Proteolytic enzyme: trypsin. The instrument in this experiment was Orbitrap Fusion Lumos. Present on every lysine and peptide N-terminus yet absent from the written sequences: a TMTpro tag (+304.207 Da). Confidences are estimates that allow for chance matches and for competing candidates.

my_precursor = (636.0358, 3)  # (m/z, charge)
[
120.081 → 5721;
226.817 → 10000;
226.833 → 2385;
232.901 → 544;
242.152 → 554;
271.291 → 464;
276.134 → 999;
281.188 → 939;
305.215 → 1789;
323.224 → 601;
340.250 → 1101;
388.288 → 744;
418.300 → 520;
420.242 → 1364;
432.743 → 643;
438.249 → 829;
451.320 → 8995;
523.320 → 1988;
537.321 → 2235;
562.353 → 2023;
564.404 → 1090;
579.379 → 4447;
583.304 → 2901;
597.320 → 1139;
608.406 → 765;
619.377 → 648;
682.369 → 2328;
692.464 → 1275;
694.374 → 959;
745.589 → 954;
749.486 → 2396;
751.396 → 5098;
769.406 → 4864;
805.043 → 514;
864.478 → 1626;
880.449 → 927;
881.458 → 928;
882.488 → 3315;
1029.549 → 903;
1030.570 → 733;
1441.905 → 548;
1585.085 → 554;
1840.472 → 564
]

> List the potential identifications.
* DYVSLFQGLQK	high

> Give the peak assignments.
{"451.320": "y1", "120.081": "Imm-F", "751.396": "b4-H2O", "769.406": "b4", "579.379": "y2", "882.488": "b5", "583.304": "b2", "749.486": "y4", "682.369": "b3", "562.353": "y2-NH3", "305.215": "tag ion", "864.478": "b5-H2O", "420.242": "b1", "692.464": "y3", "276.134": "int. FQ", "1029.549": "b6", "242.152": "int. LQ"}

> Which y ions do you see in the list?
y1, y2, y3 and y4.

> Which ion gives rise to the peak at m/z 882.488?
That's b5 at m/z 882.488, in other words the first 5 residues (DYVSL), charge 1+.